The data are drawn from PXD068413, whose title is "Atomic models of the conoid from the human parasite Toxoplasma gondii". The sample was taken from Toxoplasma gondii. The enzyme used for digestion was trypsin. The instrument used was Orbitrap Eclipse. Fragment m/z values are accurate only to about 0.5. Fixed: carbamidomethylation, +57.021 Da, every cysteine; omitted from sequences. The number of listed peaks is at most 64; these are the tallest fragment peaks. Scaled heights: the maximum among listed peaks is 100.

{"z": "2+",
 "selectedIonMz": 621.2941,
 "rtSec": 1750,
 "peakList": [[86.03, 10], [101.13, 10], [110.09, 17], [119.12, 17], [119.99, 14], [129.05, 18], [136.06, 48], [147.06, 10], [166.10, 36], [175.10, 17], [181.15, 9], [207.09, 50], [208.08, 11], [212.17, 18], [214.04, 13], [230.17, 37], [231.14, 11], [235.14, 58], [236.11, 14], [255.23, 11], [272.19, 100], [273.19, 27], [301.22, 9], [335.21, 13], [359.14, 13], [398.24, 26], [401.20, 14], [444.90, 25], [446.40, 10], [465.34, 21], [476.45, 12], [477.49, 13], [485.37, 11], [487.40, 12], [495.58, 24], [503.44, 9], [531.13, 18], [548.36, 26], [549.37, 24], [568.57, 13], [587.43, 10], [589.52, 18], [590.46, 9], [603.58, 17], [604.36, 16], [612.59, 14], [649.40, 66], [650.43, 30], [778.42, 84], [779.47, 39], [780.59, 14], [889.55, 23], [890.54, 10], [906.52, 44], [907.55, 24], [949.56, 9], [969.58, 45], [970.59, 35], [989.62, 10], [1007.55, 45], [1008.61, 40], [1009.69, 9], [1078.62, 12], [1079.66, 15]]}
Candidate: YATQETFEPR (0.99)
Mods: none; Chemical formula: C55H80N14O19; Calculated mass: 1240.5724 Da; Precursor error: +1.0 ppm; Explained intensity: 43%; Bond coverage: 9 of 9; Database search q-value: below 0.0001; Source protein: Uncharacterized protein (TGME49_209890, A0A125YZQ5); Residues: 54-63; Species: Toxoplasma gondii
Peak labels: 175.10 [y1] | 272.19 [y2] | 401.20 [y3] | 548.36 [y4] | 649.40 [y5] | 778.42 [y6] | 906.52 [y7] | 1007.55 [y8] | 1078.62 [y9] | 235.14 [b2] | 255.23 [y2-NH3] | 207.09 [a2] | 612.59 [parent-H2O++] | 650.43 [y5 iso1] | 779.47 [y6 iso1] | 907.55 [y7 iso1]